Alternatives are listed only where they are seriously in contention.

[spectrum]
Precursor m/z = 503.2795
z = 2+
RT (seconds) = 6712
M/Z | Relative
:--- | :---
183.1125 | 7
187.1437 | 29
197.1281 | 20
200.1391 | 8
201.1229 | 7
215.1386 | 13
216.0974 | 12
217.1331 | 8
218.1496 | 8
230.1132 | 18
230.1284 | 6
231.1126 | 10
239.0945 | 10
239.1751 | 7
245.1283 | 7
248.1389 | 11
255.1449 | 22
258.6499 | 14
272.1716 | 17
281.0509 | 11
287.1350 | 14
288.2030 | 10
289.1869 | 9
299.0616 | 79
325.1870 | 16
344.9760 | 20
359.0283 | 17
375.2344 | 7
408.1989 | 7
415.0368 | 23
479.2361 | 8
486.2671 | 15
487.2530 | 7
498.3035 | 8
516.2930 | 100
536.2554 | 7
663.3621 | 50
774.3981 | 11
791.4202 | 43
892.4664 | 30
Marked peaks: 272.1716 y2, 516.2930 y4, 258.6499 y4++, 663.3621 y5, 791.4202 y6, 892.4664 y7, 215.1386 b2, 255.1449 y2-NH3, 774.3981 y6-NH3, 197.1281 b2-H2O, 325.1870 b3-H2O, 187.1437 a2, 217.1331 int FP-CO, 230.1132 int TQ, 245.1283 int FP
Assignment: ITQFPFPR
Confidence: firm, 99%
Runners-up: none in contention
PTMs: none | Theoretical neutral mass: 1004.5444 Da | Backbone bonds with an ion: 5 of 7 | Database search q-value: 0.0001 | From protein: Aspartate--tRNA(Asp/Asn) ligase (aspS, Q8KCT7) | Species: Chlorobaculum tepidum | Order taken from the database: P5-F6, P7-R8

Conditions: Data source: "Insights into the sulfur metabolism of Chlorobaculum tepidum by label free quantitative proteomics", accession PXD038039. The sample derives from Chlorobaculum tepidum TLS. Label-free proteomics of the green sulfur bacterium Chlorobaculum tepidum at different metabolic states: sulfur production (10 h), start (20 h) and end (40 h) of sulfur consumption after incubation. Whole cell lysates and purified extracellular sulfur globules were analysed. Sample details: material: whole cell lysate; time: 20 hours post incubation. Protease: trypsin. Which fragmentation method? HCD.